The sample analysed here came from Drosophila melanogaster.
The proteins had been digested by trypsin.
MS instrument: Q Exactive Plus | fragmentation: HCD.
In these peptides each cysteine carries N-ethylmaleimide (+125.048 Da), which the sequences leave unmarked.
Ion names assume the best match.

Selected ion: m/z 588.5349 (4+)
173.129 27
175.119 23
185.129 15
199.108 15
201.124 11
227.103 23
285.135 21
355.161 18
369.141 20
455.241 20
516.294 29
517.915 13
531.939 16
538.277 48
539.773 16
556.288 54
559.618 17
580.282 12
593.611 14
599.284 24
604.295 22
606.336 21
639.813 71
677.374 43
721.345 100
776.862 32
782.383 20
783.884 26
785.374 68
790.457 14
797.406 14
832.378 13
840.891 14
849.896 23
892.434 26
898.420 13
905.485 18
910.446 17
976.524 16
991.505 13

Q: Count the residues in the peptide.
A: 19 residues.

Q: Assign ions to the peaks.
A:
721.345 → y11(2+)
639.813 → y10(2+)
785.374 → y12(2+)
556.288 → b5
538.277 → b5-18
776.862 → y12-17(2+)
892.434 → b8-18
599.284 → y14(3+)
849.896 → y13(2+)
175.119 → y1
227.103 → internal-PE
604.295 → y9(2+)
285.135 → b2
455.241 → b4
782.383 → b7
355.161 → internal-PEQ
910.446 → b8
539.773 → y8(2+)
199.108 → internal-TP
840.891 → y13-18(2+)
898.420 → y14(2+)
580.282 → y4

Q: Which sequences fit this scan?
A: HFGLTPEQYAENLRDNYQR
Assignment confidence: confident, 99%

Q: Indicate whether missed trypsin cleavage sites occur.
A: Yes: after R14 (1 in all).